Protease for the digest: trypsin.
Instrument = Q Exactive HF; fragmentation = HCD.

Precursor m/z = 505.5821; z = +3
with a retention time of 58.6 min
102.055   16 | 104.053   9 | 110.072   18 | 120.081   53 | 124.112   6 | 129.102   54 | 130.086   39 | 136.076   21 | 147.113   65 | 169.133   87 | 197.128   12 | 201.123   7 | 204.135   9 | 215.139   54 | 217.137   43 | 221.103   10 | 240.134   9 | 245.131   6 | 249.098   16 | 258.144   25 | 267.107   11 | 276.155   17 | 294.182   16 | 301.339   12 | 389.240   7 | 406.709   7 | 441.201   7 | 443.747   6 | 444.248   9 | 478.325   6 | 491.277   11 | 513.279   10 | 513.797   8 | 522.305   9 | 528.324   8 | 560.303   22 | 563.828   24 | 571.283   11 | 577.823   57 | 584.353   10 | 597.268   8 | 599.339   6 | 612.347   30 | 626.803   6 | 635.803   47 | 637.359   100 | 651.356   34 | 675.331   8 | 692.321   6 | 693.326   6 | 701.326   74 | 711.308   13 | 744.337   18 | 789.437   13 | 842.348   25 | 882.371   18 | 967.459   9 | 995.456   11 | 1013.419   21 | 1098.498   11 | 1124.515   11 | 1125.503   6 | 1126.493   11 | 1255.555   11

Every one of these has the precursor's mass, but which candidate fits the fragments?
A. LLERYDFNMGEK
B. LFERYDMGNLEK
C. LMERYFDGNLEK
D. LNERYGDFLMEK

Answer: C
b and y ions matched: 3 for A, 6 for B, 10 for C and 5 for D.

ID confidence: almost certain
Assignments: 102.055 -> immonium E, 104.053 -> immonium M, 120.081 -> immonium F, 129.102 -> y1-H2O, 130.086 -> y1-NH3, 136.076 -> immonium Y, 147.113 -> y1, 217.137 -> a2, 245.131 -> b2, 258.144 -> y2-H2O, 276.155 -> y2, 389.240 -> y3, 560.303 -> y5, 571.283 -> y9(2+), 626.803 -> y10-H2O(2+), 635.803 -> y10(2+), 675.331 -> y6, 692.321 -> y11-H2O(2+), 701.326 -> y11(2+), 967.459 -> y8-H2O, 1098.498 -> a9, 1126.493 -> b9